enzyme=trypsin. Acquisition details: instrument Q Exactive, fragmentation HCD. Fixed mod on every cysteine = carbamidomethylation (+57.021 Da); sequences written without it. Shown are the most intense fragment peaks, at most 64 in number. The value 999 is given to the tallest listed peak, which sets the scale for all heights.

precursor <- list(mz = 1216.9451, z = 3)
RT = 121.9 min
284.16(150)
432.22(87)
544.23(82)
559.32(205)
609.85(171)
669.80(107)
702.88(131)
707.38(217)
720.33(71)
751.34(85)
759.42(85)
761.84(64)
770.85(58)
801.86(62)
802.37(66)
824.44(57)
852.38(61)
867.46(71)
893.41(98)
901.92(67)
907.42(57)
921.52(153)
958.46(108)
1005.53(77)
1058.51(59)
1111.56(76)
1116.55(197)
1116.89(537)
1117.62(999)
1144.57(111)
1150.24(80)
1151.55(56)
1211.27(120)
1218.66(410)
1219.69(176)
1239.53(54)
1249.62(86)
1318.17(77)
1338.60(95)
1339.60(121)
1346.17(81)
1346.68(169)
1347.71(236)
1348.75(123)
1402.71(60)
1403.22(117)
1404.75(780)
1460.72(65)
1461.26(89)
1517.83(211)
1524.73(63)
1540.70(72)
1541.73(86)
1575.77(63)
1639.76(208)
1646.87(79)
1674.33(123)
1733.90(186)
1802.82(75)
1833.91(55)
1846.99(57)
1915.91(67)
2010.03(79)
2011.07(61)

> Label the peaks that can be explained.
432.22 -> y3 +QER, 707.38 -> y5 +FK, 921.52 -> y7 +TI, 1117.62 -> y9 +PV, 559.32 -> y9^2, 1218.66 -> y10 +T, 609.85 -> y10^2, 1347.71 -> y11 +E, 1404.75 -> y12 +G, 702.88 -> y12^2, 1517.83 -> y13 +I, 759.42 -> y13^2, 1646.87 -> y14 +E, 1733.90 -> y15 +S, 867.46 -> y15^2, 1846.99 -> y16 +L, 2010.03 -> y17 +Y, 1005.53 -> y17^2, 1346.17 -> y23^2, 1402.71 -> y24^2 +L, 1524.73 -> y26^2 +ED, 1674.33 -> y29^2 +PTT, 1116.55 -> y29^3, 1150.24 -> y30^3 +T, 958.46 -> b9, 1540.70 -> b14, 770.85 -> b14^2, 1639.76 -> b15 +V, 1802.82 -> b16 +Y, 901.92 -> b16^2, 1915.91 -> b17 +L, 1151.55 -> b21^2, 284.16 -> b3-H2O, 761.84 -> b14-H2O^2, 1211.27 -> parent-NH3^3, 544.23 -> int PTTED, 1116.89 -> y29^3 13C, 1346.68 -> y23^2 13C, 1403.22 -> y24^2 13C

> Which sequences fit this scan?
VTTPTTEDLGHCDLVYLSEIGETPVTIFKQER (firm)